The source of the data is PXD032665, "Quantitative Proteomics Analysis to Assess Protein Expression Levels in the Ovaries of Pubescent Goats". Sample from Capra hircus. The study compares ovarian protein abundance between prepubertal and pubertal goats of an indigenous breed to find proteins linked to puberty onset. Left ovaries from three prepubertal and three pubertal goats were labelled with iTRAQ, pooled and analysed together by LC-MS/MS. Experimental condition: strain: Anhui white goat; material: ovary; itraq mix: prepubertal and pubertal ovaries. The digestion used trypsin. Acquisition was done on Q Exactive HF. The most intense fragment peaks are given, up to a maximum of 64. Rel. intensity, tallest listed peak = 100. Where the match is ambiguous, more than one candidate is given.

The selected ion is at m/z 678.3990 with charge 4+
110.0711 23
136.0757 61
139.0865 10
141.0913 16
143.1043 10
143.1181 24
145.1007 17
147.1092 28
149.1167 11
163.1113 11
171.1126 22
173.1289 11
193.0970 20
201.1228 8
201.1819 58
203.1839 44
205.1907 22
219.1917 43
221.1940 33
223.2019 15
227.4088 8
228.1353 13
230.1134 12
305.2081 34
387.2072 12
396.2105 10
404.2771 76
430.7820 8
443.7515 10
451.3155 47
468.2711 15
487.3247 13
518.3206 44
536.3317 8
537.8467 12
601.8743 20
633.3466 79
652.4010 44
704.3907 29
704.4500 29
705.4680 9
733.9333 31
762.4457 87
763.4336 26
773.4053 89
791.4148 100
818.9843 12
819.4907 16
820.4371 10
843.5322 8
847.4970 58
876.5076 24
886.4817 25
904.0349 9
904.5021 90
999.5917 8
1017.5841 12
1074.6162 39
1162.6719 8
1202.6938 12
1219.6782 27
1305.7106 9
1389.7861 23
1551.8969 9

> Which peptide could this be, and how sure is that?
1) (+304.21)-VNN(+0.98)ASLIGLGYTQTLRPGVK(+304.21) 98%

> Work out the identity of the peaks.
791.4148 (b5); 904.5021 (b6); 773.4053 (b5-18); 762.4457 (y11(2+)); 633.3466 (b3); 404.2771 (b1); 136.0757 (Imm-Y); 847.4970 (y13(2+)); 451.3155 (y1); 652.4010 (y9(2+)); 518.3206 (b2); 1074.6162 (b8); 733.9333 (y10(2+)); 704.3907 (b4); 704.4500 (y4); 886.4817 (b6-18); 143.1181 (IG-28 internal); 876.5076 (a6); 171.1126 (IG internal); 601.8743 (y8(2+)); 819.4907 (y12(2+) iso1); 228.1353 (GLG internal); 487.3247 (y6(2+)); 818.9843 (y12(2+)); 1017.5841 (b7); 537.8467 (y7(2+)); 230.1134 (TQ internal); 173.1289 (SL-28 internal); 904.0349 (y14(2+)); 430.7820 (y5(2+)); 201.1228 (SL internal); 843.5322 (y5-17)

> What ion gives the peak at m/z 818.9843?
m/z: 818.9843 | Ion: y12(2+) | Description: the last 12 residues (LGYTQTLRPGVK), charge 2+

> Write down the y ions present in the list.
y1, y4, y5, y6, y7, y8, y9, y10, y11, y12, y13 and y14.